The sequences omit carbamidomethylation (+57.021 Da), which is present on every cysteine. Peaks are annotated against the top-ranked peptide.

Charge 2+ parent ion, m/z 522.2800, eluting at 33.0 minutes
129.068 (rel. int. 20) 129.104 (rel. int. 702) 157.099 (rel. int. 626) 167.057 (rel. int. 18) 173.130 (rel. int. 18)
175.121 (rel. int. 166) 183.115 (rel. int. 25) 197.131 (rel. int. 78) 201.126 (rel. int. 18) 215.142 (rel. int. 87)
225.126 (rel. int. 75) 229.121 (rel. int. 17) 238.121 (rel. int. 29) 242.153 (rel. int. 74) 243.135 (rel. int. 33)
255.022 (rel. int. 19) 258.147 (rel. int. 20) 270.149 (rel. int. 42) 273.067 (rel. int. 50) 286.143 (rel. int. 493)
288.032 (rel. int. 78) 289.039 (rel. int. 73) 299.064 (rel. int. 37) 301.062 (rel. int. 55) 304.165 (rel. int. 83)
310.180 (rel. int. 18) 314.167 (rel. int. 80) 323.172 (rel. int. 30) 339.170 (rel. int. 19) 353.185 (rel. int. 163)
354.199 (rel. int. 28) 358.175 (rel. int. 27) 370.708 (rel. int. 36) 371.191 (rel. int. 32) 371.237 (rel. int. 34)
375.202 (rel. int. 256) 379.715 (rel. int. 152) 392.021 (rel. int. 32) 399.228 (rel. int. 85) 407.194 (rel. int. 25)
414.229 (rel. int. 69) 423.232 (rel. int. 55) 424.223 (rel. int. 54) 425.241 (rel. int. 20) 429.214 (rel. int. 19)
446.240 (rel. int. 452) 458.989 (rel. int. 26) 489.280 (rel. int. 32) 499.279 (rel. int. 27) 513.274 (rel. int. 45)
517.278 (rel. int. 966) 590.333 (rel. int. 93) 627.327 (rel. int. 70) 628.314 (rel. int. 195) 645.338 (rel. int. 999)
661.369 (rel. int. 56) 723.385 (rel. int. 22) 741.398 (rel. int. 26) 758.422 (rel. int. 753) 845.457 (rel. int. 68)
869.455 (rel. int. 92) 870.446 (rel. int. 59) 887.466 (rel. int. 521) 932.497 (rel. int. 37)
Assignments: y1 = 175.121; y2 = 304.165; y3 = 375.202; y4 = 446.240; y5 = 517.278; y6 = 645.338; y6++ = 323.172; y7 = 758.422; y7++ = 379.715; y8 = 887.466; b2 = 157.099; b3 = 286.143; b4 = 399.228; y3-NH3 = 358.175; y4-NH3 = 429.214; y6-H2O = 627.327; y6-NH3 = 628.314; y6-H2O++ = 314.167; y7-NH3 = 741.398; y7-H2O++ = 370.708; y8-H2O = 869.455; y8-NH3 = 870.446; a2 = 129.104; a3 = 258.147; precursor-H2O++ = 513.274; int(VE-CO) = 201.126; int(EL-CO) = 215.142; int(EL-H2O) = 225.126; int(VE) = 229.121; int(LQ) = 242.153; int(EL) = 243.135
Putative peptide: GVELQAAAER
Confidence: confident, 99%
Chemical formula: C43H74N14O16
Matched intensity: 83%
Bonds covered: 8 of 9
Organism: Homo sapiens
Stretches of unproven order: G1-V2

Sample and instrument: Origin (species): Homo sapiens. Peptides were produced with trypsin as the protease. Ion dissociation was performed by HCD.